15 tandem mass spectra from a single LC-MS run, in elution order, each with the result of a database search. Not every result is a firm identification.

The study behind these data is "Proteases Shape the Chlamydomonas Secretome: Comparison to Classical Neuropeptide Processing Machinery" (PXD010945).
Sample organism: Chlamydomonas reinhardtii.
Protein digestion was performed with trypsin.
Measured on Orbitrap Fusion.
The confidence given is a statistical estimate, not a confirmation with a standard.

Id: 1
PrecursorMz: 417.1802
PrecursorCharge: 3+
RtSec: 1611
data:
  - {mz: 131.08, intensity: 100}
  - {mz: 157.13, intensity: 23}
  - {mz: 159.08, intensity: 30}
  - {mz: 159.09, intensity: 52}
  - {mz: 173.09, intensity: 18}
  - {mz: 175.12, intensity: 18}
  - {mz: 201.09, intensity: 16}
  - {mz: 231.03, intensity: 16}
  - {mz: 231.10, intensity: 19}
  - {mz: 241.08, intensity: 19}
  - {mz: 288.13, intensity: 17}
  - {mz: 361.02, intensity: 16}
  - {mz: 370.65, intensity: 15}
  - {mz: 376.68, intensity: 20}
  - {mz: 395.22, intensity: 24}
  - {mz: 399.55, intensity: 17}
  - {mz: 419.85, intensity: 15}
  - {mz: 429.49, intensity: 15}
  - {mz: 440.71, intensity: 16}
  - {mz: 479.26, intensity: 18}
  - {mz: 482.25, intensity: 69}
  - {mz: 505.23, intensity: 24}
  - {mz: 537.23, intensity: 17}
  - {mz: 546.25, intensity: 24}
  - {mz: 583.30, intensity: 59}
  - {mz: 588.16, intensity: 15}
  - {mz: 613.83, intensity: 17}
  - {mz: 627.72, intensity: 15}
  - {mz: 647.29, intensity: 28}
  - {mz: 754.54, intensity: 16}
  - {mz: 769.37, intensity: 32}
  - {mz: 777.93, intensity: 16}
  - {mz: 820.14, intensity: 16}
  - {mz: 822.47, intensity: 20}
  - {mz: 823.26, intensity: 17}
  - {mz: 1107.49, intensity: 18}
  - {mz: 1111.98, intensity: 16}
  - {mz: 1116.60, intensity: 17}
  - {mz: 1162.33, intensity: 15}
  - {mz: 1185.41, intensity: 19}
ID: SAEEWTSHM(ox)R
How sure: highly likely
Modifications: oxidation on M9; Formula: C51H76N16O19S; Error: -0.5 ppm
Fragment assignments:
ion	m/z
a2	131.08
y4-CH4SO	482.25
y5-CH4SO	583.30
imm W	159.09
y6-CH4SO	769.37
b2	159.08
y5	647.29
y3-CH4SO	395.22
y4	546.25
y1	175.12
y8-H2O++	537.23

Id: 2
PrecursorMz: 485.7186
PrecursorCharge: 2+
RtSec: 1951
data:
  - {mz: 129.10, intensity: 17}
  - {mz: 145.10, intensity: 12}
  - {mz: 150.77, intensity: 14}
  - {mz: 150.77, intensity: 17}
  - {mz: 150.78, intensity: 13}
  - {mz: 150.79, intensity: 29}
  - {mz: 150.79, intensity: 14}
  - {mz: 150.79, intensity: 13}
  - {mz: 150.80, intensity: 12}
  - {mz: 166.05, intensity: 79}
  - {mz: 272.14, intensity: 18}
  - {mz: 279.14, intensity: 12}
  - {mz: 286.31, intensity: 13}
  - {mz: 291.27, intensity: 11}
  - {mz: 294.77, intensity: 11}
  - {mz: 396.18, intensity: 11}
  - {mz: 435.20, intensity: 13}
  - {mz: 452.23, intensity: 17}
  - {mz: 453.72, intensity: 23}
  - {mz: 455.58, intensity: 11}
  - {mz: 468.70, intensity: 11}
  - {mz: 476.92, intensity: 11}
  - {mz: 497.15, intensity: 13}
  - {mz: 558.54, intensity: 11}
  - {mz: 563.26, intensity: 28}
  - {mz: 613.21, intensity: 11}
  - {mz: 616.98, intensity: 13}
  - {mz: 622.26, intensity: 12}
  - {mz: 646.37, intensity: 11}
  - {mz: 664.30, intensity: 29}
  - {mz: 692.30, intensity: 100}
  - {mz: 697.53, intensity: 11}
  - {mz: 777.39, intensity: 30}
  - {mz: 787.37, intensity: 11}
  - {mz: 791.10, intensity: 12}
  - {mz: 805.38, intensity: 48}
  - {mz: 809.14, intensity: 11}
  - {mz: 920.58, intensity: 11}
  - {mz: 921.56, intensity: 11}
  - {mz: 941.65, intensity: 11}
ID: AYVDNM(ox)NK
How sure: about even
Fragment assignments:
ion	m/z
b5	563.26
p-CH4SO++	453.72
y1-H2O	129.10

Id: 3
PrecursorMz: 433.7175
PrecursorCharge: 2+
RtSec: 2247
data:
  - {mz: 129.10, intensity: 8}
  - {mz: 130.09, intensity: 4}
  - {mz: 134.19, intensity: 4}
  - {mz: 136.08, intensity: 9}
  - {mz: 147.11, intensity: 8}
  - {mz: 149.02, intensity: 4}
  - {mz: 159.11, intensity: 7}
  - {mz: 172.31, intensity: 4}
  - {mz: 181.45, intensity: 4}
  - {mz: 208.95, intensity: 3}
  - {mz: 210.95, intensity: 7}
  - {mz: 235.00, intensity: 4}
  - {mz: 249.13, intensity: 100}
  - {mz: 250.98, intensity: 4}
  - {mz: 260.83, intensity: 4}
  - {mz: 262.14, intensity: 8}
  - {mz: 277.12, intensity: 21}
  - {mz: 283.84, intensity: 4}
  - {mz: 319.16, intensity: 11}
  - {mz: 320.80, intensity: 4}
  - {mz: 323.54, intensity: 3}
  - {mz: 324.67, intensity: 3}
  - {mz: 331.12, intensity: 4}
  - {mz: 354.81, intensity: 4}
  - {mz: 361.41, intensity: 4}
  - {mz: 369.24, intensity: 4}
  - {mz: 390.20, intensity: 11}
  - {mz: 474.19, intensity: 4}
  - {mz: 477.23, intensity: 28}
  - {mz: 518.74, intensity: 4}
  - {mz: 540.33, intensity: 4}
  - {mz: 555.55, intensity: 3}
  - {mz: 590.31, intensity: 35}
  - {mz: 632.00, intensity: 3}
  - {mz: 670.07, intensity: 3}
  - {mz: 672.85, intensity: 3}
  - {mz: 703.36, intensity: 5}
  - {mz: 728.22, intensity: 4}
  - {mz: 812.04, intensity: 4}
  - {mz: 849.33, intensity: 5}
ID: no peptide assigned

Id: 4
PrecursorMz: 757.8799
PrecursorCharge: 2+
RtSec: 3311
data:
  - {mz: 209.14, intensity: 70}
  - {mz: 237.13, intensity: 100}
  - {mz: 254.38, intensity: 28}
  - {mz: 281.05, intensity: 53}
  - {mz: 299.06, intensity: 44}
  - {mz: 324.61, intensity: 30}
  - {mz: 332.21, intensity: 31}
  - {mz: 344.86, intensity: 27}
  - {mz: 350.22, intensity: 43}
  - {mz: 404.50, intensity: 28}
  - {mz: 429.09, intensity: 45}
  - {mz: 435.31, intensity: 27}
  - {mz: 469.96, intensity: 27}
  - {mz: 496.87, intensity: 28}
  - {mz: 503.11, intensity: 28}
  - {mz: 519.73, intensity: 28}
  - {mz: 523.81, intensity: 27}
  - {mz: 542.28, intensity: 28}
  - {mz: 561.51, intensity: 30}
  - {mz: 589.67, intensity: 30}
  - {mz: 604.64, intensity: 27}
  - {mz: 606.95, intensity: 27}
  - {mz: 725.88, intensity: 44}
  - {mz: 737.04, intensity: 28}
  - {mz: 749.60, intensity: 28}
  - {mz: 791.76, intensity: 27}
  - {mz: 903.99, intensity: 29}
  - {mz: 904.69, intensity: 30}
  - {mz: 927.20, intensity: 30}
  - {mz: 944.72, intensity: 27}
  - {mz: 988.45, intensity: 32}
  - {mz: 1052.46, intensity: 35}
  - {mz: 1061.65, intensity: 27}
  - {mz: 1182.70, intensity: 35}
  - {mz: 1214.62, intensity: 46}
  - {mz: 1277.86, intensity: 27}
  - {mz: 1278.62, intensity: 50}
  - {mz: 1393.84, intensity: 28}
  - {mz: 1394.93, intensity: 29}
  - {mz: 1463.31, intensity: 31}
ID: HVLISVDDSPASM(ox)K
How sure: about even
Fragment assignments:
ion	m/z
b2	237.13
a2	209.14
y12	1278.62
y12-CH4SO	1214.62
p-CH4SO++	725.88
b3	350.22
y10	1052.46
y10-CH4SO	988.45
b3-H2O	332.21

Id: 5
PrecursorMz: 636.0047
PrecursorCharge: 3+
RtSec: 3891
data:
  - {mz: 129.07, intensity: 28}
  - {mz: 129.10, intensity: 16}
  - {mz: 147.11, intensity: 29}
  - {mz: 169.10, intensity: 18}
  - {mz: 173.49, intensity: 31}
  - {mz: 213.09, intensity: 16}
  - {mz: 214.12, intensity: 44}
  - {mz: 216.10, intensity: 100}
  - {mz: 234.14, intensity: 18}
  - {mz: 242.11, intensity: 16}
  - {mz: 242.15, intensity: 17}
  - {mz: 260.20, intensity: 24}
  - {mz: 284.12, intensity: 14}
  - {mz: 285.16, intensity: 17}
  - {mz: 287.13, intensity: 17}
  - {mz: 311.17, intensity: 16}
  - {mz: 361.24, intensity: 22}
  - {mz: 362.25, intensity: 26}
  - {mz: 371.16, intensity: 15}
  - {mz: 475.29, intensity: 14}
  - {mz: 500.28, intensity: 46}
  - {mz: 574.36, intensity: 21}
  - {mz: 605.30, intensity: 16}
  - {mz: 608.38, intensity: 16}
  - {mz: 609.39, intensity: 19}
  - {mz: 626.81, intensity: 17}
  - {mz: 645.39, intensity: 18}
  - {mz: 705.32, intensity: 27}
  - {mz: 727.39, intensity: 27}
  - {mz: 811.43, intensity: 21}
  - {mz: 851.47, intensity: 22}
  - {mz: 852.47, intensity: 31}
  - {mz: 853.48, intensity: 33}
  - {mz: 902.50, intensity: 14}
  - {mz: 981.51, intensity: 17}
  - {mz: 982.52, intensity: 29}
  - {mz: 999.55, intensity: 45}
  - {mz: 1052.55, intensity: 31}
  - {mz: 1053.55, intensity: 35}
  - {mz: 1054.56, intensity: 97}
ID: AAAAPAPAAGSAPDAAAVAAVSK
How sure: highly likely
Modifications: none; Formula: C82H136N24O28; Error: -1.7 ppm
Fragment assignments:
ion	m/z
internal-AGS	216.10
y11++	500.28
y11	999.55
b3	214.12
y12-NH3	1053.55
y11-NH3	982.52
y1	147.11
y17++	727.39
y6	574.36
y19++	811.43
y7	645.39
y2	234.14
internal-AAV	242.15
internal-AAGS	287.13
b4	285.16
y1-H2O	129.10
internal-AAAP	311.17
internal-SAPD	371.16
y10	902.50
internal-APD	284.12
y5	475.29

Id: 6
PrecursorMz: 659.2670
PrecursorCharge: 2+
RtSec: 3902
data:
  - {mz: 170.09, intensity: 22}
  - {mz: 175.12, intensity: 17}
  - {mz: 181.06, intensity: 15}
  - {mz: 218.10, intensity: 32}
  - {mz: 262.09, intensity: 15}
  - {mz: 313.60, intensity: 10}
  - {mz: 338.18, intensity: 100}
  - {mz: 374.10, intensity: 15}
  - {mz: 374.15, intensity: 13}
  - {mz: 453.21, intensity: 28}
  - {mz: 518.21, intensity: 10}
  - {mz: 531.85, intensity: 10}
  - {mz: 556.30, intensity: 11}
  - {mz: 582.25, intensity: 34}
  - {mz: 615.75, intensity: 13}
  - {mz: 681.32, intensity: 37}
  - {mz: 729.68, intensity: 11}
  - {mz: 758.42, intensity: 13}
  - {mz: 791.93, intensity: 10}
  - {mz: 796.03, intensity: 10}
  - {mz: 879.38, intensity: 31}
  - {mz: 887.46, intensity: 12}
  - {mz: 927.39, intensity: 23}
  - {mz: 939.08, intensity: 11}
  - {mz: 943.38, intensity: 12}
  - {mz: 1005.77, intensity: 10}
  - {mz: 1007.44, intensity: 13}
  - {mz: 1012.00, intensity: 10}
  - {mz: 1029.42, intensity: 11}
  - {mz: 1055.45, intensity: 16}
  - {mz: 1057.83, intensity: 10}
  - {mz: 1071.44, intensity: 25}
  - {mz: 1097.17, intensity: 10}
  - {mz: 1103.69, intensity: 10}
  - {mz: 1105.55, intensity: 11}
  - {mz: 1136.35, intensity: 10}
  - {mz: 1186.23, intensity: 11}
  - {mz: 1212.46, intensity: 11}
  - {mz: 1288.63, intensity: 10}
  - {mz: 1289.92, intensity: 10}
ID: none found

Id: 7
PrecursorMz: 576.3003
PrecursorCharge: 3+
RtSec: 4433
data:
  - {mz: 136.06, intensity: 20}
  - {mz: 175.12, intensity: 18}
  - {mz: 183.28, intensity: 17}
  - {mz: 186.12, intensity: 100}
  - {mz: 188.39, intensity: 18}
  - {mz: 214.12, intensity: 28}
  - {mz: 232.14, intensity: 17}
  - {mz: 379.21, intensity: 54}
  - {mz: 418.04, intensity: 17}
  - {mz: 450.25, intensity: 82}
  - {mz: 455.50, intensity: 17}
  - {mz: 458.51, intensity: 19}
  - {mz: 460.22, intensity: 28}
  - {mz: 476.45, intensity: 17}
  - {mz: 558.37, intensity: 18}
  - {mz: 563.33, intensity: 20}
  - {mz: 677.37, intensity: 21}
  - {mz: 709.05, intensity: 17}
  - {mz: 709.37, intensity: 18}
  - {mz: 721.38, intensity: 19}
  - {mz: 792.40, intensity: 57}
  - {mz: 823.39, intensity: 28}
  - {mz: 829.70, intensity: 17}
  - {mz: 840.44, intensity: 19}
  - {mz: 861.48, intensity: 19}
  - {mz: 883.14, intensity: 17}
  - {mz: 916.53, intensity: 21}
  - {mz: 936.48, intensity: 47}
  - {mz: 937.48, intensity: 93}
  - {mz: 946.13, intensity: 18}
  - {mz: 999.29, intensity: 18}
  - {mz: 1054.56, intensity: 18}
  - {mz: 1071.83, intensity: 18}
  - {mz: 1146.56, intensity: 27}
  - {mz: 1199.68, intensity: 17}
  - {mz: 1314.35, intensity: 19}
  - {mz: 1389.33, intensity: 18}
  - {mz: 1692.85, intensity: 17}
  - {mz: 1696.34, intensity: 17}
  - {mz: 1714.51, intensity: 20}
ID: no confident match

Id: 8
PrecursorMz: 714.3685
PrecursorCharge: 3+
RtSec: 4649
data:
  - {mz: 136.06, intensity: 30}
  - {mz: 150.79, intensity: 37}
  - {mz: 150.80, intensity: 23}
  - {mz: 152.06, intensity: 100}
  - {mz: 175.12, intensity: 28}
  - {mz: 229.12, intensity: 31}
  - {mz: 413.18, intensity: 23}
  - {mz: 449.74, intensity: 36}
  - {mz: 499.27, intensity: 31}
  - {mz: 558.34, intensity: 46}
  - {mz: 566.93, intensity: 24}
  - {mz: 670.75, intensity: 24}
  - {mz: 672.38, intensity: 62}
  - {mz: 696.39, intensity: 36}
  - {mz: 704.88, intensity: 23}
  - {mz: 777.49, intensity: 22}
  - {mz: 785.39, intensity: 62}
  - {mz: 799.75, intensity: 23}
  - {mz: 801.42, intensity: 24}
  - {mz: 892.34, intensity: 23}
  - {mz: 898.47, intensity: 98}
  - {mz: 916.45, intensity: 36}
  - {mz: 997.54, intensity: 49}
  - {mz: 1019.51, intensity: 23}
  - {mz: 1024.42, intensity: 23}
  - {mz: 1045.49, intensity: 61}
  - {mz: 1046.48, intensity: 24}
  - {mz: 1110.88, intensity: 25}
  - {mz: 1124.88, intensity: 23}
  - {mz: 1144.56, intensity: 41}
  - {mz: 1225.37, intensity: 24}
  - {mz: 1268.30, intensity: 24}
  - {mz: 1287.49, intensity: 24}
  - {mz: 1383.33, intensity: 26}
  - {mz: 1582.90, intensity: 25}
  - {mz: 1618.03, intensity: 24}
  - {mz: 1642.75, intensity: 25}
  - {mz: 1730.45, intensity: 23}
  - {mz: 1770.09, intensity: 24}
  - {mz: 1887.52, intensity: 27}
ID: MAKPEEVIVVEDENGNIVR
How sure: almost certain
Modifications: none; Formula: C91H153N25O32S; Error: +0.1 ppm
Fragment assignments:
ion	m/z
b8	898.47
y6	672.38
b7	785.39
y9	1045.49
b9	997.54
y5	558.34
y10	1144.56
y8	916.45
b8++	449.74
b9++	499.27
internal-EV	229.12
y1	175.12
y7	801.42

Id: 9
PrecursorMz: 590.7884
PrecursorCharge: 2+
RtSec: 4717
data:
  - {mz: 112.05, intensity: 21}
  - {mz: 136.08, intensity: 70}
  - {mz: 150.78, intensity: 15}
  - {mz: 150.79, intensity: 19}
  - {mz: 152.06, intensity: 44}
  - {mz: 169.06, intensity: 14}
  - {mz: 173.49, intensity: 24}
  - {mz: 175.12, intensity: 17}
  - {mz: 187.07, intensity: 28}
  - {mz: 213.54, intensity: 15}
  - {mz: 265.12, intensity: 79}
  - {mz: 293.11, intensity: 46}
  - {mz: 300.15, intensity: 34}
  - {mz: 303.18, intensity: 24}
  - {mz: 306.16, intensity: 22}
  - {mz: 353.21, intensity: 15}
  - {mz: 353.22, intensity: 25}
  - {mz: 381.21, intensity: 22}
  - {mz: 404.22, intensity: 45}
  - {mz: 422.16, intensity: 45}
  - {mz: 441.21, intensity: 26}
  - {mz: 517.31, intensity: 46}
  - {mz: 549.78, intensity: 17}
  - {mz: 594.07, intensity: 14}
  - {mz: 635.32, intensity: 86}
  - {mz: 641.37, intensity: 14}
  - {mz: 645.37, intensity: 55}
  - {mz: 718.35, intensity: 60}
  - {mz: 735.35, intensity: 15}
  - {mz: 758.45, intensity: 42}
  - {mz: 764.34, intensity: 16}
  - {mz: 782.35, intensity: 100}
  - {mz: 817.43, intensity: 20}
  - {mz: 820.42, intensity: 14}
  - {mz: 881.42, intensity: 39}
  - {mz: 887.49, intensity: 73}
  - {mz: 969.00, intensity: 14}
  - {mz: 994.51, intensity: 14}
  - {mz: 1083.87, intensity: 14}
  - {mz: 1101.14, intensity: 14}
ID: EGLVM(ox)SLEMR
How sure: almost certain
Modifications: oxidation on M5; Formula: C48H85N13O17S2; Error: -0.5 ppm
Fragment assignments:
ion	m/z
y6	782.35
y5	635.32
y6-CH4SO	718.35
y7	881.42
b3	300.15
b2	187.07
y7++	441.21
b4-H2O	381.21
y2	306.16
y7-CH4SO	817.43
y1	175.12
y6-H2O	764.34
b2-H2O	169.06
y8	994.51

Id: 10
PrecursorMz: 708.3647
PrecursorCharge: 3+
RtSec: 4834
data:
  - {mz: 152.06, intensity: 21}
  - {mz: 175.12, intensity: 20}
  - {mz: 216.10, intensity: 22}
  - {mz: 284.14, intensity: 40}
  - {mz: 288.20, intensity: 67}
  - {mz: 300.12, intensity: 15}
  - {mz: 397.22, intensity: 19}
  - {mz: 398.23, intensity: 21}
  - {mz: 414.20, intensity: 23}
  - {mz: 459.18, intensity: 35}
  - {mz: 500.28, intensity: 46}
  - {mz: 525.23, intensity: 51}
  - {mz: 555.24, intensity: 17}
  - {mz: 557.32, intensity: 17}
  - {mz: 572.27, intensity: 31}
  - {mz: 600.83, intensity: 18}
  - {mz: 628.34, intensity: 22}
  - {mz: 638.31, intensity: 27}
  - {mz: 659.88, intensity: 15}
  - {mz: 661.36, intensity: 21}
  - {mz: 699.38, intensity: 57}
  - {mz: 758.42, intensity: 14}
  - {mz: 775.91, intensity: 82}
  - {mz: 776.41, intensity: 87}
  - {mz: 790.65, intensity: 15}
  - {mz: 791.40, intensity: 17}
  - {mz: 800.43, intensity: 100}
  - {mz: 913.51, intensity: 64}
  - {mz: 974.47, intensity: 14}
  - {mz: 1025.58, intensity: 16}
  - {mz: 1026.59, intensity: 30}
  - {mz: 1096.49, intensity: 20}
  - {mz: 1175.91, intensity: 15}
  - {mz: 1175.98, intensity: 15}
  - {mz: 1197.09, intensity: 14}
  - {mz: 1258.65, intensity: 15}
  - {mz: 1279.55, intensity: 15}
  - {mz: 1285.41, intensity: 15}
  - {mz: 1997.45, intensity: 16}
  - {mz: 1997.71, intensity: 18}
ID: none found

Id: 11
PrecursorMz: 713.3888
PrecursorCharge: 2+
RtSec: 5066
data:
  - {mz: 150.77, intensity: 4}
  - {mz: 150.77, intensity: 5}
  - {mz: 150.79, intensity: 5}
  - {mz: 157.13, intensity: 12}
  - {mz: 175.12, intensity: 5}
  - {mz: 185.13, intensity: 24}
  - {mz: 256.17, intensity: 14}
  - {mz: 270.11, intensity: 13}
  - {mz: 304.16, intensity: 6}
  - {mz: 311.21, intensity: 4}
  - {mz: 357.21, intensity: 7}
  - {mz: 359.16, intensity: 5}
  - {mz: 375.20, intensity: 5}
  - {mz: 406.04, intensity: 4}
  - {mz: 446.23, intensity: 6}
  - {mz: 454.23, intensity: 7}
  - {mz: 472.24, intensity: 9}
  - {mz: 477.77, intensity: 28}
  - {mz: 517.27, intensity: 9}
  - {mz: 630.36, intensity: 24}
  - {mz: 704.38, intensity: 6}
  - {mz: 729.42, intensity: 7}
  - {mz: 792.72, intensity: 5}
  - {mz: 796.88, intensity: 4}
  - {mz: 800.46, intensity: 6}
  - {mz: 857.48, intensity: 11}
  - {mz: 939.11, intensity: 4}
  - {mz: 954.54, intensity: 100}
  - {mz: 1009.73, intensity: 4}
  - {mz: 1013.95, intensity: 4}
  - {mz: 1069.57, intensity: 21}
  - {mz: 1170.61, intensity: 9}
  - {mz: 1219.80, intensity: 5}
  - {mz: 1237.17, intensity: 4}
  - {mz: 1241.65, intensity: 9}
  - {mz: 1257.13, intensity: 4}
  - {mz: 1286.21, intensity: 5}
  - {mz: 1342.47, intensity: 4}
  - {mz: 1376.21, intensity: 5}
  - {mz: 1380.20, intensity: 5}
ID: LAATDPGAVLAAAER
How sure: almost certain
Modifications: none; Formula: C61H104N18O21; Error: +0.5 ppm
Fragment assignments:
ion	m/z
y10	954.54
y10++	477.77
y6	630.36
b2	185.13
y11	1069.57
b3	256.17
internal-DPG	270.11
a2	157.13
y9	857.48
b5	472.24
y5	517.27
y12	1170.61
y13	1241.65
b5-H2O	454.23
y7	729.42
b4	357.21
y4	446.23
y8	800.46
p-H2O++	704.38
y2	304.16
internal-AATD	359.16
y3	375.20
y1	175.12

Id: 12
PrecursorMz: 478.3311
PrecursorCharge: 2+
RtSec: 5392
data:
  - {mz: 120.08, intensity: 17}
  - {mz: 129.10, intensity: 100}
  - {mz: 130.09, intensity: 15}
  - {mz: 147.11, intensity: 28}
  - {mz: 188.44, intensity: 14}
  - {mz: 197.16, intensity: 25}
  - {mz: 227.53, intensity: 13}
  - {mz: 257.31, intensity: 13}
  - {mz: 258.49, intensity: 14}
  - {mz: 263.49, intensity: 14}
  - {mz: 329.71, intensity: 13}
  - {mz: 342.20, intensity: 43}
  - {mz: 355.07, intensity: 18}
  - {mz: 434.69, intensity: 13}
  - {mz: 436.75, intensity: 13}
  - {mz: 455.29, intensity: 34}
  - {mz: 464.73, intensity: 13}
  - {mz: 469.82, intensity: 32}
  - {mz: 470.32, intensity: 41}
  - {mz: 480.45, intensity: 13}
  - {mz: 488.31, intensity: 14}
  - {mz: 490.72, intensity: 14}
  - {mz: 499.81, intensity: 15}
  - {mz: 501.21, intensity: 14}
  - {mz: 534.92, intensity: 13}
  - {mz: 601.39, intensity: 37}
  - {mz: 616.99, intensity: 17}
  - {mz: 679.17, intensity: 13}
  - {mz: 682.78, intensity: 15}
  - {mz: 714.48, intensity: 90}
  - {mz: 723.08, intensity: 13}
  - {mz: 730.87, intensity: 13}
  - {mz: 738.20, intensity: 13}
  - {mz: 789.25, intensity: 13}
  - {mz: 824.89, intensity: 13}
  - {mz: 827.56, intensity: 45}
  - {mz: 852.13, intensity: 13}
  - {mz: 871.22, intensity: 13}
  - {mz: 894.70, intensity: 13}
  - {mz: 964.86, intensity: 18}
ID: KIILDLLK
How sure: highly likely
Modifications: none; Formula: C46H86N10O11; Error: -0.1 ppm
Fragment assignments:
ion	m/z
y1-H2O	129.10
y6	714.48
y7	827.56
internal-ILD	342.20
y5	601.39
internal-IILD	455.29
p-NH3++	469.82
y1	147.11
y1-NH3	130.09
y4	488.31

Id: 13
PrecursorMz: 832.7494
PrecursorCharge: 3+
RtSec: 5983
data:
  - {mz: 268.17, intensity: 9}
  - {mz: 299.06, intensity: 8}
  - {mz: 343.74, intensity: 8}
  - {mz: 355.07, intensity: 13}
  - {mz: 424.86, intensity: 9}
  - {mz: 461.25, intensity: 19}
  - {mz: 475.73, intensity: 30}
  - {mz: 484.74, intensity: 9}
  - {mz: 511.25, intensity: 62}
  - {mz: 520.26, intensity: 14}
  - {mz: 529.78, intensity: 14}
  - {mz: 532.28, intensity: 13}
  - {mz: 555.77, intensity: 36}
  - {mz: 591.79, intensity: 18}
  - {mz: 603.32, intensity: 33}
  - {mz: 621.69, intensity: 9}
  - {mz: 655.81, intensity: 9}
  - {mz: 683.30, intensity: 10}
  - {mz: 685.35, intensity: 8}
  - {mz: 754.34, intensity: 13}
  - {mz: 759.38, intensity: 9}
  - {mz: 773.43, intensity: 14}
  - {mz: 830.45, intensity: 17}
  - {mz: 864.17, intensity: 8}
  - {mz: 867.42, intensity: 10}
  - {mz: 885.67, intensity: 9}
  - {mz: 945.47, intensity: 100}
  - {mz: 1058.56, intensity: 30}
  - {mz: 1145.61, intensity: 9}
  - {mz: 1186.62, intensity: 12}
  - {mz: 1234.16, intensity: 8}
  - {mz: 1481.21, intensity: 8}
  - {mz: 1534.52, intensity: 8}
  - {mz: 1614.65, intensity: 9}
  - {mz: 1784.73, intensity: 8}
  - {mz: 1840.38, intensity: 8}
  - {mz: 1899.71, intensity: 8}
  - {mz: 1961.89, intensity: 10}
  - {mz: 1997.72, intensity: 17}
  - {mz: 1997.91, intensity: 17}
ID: no confident match

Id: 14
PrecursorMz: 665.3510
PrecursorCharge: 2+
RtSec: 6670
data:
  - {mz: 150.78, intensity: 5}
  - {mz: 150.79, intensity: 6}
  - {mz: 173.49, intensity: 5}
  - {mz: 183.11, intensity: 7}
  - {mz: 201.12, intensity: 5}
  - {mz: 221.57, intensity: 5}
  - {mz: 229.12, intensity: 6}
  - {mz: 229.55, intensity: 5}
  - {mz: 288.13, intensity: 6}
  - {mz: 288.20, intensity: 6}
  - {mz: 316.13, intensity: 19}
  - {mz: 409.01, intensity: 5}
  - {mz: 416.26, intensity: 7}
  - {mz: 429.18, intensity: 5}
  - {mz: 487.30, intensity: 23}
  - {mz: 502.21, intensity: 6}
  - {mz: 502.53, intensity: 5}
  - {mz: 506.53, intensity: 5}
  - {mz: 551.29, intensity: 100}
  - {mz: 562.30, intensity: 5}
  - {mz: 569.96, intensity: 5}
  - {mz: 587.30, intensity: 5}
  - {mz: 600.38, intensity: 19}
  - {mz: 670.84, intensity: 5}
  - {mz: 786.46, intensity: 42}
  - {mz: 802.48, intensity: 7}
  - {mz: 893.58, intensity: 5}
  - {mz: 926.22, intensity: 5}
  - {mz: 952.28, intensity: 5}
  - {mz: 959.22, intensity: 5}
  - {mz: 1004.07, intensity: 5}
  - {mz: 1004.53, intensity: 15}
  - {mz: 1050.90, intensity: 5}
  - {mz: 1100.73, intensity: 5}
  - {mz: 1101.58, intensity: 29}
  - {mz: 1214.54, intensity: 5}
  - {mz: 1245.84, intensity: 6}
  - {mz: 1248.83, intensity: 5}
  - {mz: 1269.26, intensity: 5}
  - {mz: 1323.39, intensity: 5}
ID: unidentified

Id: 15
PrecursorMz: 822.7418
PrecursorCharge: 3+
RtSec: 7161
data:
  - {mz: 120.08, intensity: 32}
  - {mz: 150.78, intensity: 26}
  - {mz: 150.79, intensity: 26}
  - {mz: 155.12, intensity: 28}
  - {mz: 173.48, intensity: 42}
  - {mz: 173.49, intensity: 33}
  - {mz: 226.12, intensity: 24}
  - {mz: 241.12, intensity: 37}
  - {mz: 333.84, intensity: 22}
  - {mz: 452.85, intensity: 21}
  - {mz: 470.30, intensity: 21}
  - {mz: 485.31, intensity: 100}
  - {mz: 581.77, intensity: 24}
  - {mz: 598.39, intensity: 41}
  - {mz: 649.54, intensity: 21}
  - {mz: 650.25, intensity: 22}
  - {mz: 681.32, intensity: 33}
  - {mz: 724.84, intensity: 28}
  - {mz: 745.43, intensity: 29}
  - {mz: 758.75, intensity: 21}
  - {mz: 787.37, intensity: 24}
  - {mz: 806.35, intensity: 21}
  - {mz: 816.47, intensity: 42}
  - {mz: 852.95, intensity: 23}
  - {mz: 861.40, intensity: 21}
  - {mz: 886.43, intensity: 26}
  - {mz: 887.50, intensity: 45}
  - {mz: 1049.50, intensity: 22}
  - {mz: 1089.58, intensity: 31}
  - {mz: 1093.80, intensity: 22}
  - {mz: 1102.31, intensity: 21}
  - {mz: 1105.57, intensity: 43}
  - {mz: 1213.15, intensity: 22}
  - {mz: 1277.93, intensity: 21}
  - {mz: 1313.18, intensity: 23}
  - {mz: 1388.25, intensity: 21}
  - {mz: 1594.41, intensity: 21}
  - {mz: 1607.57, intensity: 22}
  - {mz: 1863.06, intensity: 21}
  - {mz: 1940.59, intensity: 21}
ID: VMGLGELDAFEQAAM(ox)AAM(ox)LPQLK
How sure: highly likely
Modifications: oxidation on M15 and oxidation on M18; Formula: C107H176N26O34S3; Error: +1.3 ppm
Fragment assignments:
ion	m/z
y4	485.31
y8	887.50
y10	1105.57
y7	816.47
y5	598.39
imm F	120.08
y6	745.43
b9	886.43